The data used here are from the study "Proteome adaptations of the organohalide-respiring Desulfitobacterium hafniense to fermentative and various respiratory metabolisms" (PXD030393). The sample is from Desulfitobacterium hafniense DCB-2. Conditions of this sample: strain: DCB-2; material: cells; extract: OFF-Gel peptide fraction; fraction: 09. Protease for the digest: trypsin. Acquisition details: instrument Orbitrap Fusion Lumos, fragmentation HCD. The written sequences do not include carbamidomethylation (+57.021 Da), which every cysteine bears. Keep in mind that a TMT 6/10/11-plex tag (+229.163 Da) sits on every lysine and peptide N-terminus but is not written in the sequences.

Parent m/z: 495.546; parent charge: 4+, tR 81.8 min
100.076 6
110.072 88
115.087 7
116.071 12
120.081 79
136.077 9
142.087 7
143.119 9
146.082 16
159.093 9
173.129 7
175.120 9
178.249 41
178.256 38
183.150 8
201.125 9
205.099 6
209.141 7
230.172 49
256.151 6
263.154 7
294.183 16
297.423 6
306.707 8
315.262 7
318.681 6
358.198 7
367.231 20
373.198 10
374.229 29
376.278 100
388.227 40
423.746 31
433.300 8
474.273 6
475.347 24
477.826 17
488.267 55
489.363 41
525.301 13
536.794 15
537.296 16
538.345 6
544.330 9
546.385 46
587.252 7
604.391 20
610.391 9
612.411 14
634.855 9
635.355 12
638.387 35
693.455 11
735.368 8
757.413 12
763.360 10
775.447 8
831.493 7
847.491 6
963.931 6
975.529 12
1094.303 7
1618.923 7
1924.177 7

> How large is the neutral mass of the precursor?
The expression (m/z − 1.00728) × 4 evaluates to 1978.155 Da.

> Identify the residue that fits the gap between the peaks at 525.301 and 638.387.
Delta = 113.086; match: leucine or isoleucine (L/I) (residue mass 113.084).

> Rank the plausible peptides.
THGIHAEPLTFGLK
Chance of being right: 0.98

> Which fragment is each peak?
110.072 Imm-H
120.081 Imm-F
205.099 int. FG
230.172 tag ion
263.154 b3++
358.198 b8+++
376.278 y1
388.227 b5++
423.746 b6++
488.267 b7++
489.363 y2
525.301 b3
536.794 b8++
537.296 b8++ isotope
546.385 y3
610.391 a4
634.855 b10-H2O++
635.355 b10-H2O++ isotope
638.387 b4
693.455 y4
775.447 b5
975.529 b7

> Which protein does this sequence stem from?
Adenylosuccinate lyase (Dhaf_4928, B8G0I6), residues 141 to 154.

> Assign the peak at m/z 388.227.
Ion b5++ is the peak at m/z 388.227: the first 5 residues (THGIH), charge 2+.